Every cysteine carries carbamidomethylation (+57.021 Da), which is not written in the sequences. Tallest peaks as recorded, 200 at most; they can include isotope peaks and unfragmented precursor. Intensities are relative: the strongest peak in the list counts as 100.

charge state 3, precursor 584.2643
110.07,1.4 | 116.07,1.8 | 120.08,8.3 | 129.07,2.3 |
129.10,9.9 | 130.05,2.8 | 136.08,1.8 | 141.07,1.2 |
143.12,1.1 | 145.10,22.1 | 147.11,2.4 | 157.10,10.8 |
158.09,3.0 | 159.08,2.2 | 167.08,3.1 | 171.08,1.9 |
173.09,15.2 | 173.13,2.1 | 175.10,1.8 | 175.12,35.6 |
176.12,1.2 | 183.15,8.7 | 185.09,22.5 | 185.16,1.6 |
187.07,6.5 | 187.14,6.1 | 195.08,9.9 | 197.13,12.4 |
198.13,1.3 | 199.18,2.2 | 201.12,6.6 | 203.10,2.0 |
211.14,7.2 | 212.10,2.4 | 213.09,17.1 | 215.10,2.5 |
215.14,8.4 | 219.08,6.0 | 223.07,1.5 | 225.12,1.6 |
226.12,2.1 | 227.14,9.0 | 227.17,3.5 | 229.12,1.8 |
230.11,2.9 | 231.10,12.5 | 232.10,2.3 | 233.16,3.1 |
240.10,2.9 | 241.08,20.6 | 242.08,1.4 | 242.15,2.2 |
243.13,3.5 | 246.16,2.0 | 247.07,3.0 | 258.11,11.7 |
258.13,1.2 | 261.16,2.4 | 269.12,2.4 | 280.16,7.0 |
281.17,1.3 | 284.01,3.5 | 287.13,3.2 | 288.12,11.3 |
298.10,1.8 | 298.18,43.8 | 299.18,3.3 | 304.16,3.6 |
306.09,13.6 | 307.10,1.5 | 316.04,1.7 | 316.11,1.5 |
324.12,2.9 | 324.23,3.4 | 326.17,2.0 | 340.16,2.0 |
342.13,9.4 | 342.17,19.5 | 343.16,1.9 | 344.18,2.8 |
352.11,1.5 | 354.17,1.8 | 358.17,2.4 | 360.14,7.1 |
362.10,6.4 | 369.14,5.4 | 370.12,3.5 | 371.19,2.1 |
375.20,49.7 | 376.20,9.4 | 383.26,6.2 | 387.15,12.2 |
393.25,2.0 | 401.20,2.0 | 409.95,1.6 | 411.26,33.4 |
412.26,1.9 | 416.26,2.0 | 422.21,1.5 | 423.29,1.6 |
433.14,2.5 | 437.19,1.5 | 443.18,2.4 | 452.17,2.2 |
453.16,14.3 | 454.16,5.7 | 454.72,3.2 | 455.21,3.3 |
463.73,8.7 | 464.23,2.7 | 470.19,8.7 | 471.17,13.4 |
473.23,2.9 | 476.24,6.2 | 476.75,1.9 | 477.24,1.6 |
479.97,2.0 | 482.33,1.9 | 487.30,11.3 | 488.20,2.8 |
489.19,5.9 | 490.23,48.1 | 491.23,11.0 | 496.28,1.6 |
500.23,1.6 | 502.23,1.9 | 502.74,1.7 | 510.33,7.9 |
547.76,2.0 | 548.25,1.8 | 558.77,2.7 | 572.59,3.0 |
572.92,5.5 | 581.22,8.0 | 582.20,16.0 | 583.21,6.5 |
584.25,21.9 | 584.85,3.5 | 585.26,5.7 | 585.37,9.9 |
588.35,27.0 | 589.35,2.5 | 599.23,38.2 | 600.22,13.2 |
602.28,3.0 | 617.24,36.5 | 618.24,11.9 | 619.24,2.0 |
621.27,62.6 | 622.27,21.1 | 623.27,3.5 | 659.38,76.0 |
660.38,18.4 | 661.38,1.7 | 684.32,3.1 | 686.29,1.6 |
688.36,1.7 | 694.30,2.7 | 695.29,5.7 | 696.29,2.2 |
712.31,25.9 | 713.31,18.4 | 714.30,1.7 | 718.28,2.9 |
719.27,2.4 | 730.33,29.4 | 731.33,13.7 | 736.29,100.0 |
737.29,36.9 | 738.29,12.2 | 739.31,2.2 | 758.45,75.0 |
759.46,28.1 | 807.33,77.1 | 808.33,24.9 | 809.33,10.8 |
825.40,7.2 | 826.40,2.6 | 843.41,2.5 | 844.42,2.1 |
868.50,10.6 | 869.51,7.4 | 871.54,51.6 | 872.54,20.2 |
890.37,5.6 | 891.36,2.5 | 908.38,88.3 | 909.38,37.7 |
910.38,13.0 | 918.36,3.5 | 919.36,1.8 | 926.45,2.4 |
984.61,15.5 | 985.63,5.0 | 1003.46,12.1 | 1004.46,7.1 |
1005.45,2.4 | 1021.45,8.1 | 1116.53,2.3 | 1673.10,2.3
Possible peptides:
1) QEETEILTADMDAER (0.99)
PTMs: none
Calculated mass: 1749.7727 Da
Intensity explained: 57%
Bond coverage: 13 of 14
From protein: Complement factor I (CFI, P05156)
Protein positions: 301-315
Neutral mass: 1749.771 Da
Stretches of unproven order: Q1-E2
What each peak is: internal TA-CO 145.10, y1-NH3 158.09, internal AD-CO 159.08, internal TA 173.09, y1 175.12, y1 isotope 176.12, internal AD 187.07, internal LT-CO 187.14, internal LT-H2O 197.13, internal LT-H2O isotope 198.13, internal IL-CO 199.18, internal ET-CO 203.10, internal ET-H2O 213.09, internal LT 215.14, internal DM-CO 219.08, internal EI-H2O 225.12, internal IL 227.17, a2 230.11, internal ET 231.10, internal ET isotope 232.10, b2-H2O 240.10, b2-NH3 241.08, b2-NH3 isotope 242.08, internal EI 243.13, internal DM 247.07, b2 258.11, y2-NH3 287.13, internal TAD 288.12, internal DAE-H2O 298.10, y2 304.16, internal DAE 316.11, internal TEI-H2O 326.17, internal TEI 344.18, y6-NH3 2+ 360.14, internal DMD 362.10, b3-H2O 369.14, b3-NH3 370.12, y3 375.20, y3 isotope 376.20, b3 387.15, internal LTAD 401.20, internal ADMD 433.14, b4-H2O 470.19, b4-NH3 471.17, internal ETEI 473.23, b4 488.20, y4 490.23, y4 isotope 491.23, y9-H2O 2+ 502.23, y9-H2O 2+ isotope 502.74, y10-H2O 2+ 558.77, b5-H2O 599.23, b5 617.24, b5 isotope 618.24, b5 2nd isotope 619.24, y5 621.27, y5 isotope 622.27, y5 2nd isotope 623.27, b6-H2O 712.31, b6-H2O isotope 713.31, y6-H2O 718.28, y6-NH3 719.27, b6 730.33, b6 isotope 731.33, y6 736.29, y6 isotope 737.29, y6 2nd isotope 738.29, y7 807.33, y7 isotope 808.33, y7 2nd isotope 809.33, b7-H2O 825.40, b7-H2O isotope 826.40, b7 843.41, y8-H2O 890.37, y8-H2O isotope 891.36, y8 908.38, y8 isotope 909.38, y8 2nd isotope 910.38, b8-H2O 926.45, y9-H2O 1003.46, y9-H2O isotope 1004.46, y9 1021.45, y10-H2O 1116.53

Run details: This sample is of Homo sapiens origin. Fragmentation type: HCD.